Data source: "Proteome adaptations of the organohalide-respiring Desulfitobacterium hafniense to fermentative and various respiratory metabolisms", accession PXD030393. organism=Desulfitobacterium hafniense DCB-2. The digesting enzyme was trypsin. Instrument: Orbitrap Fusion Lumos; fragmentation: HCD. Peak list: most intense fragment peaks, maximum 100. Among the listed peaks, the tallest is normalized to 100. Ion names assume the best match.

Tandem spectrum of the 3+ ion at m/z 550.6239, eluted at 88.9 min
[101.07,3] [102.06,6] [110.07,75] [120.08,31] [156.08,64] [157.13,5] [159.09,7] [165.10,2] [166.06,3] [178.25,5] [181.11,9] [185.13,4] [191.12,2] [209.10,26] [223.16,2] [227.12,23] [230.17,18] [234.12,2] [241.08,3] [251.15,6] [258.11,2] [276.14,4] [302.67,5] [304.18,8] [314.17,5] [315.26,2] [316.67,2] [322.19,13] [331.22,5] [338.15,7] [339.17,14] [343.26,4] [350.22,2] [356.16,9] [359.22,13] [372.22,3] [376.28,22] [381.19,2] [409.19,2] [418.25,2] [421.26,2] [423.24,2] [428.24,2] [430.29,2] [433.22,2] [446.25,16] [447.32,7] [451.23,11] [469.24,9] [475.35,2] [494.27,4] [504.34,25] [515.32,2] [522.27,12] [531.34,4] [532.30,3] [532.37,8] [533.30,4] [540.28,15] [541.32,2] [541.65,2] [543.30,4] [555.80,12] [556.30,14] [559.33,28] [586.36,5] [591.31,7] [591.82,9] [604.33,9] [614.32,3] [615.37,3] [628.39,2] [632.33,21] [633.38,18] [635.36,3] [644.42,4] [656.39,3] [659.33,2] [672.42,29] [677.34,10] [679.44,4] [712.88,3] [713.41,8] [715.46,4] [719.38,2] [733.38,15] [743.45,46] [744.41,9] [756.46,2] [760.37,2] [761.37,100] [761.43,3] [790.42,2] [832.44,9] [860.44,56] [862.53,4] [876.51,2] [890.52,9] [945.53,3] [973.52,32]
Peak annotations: 156.08 (y1) | 227.12 (y2) | 356.16 (y3) | 469.24 (y4) | 540.28 (y5) | 677.34 (y6) | 339.17 (y6++) | 790.42 (y7) | 359.22 (b1) | 446.25 (b2) | 632.33 (b3) | 761.37 (b4) | 860.44 (b5) | 973.52 (b6) | 555.80 (b7++) | 591.31 (b8++) | 209.10 (y2-H2O) | 338.15 (y3-H2O) | 451.23 (y4-H2O) | 522.27 (y5-H2O) | 659.33 (y6-H2O) | 428.24 (b2-H2O) | 614.32 (b3-H2O) | 331.22 (a1) | 418.25 (a2) | 604.33 (a3) | 733.38 (a4) | 832.44 (a5) | 945.53 (a6) | 157.13 (int AI-CO) | 185.13 (int AI) | 223.16 (int IH-CO) | 251.15 (int IH) | 314.17 (int AIE) | 322.19 (int IHA) | 350.22 (int VIH) | 421.26 (int VIHA) | 102.06 (imm(E)) | 110.07 (imm(H)) | 159.09 (imm(W)) | 230.17 (intact tag) | 556.30 (b7++ 13C) | 591.82 (b8++ 13C)
Matches:
  [TMT6plex]-ESWEVIHAIEAH, probability 99%
Chemical formula: C72[13C]4H113N18[15N]O22; Calculated mass: 1648.8412 Da; Precursor error: +5.2 ppm; Intensity explained: 64%; Backbone bonds with an ion: 11 of 11; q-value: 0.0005; Precursor neutral mass: 1648.850 Da; Order not fixed by the main ion series: none